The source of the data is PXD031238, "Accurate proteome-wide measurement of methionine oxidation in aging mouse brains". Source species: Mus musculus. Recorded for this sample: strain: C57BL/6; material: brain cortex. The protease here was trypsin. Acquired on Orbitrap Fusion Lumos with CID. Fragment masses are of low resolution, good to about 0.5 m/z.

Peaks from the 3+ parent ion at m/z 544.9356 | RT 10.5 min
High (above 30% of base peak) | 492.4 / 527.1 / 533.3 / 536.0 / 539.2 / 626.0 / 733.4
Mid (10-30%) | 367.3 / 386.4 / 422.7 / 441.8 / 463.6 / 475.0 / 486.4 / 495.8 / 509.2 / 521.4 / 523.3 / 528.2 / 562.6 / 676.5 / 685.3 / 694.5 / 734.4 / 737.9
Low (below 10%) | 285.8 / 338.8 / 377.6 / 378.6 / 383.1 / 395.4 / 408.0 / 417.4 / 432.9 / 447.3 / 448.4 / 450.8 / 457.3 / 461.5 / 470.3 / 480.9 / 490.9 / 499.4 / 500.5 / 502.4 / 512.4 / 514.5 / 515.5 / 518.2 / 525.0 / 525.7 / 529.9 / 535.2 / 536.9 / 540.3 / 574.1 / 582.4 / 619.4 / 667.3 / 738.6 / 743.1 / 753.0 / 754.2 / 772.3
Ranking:
1. ASSHSSQSQGGGSVTKK - almost certain
Modified residues: none; Chemical formula: C64H109N23O27; Share of listed intensity explained: 37%; Bonds covered: 10 of 16; Taxon: Mus musculus; Observed mass: 1631.785 Da
Matched peaks: 367.3 -> y8++, 383.1 -> b4, 441.8 -> b9-H2O++, 463.6 -> y14+++, 475.0 -> y10++, 492.4 -> y15+++, 536.0 -> b12++, 562.6 -> y5, 582.4 -> y12++, 619.4 -> y6, 626.0 -> y13++, 667.3 -> b7-H2O, 676.5 -> y7, 685.3 -> b7, 694.5 -> y14++, 733.4 -> y8, 734.4 -> y8 isotope, 737.9 -> y15++, 772.3 -> b8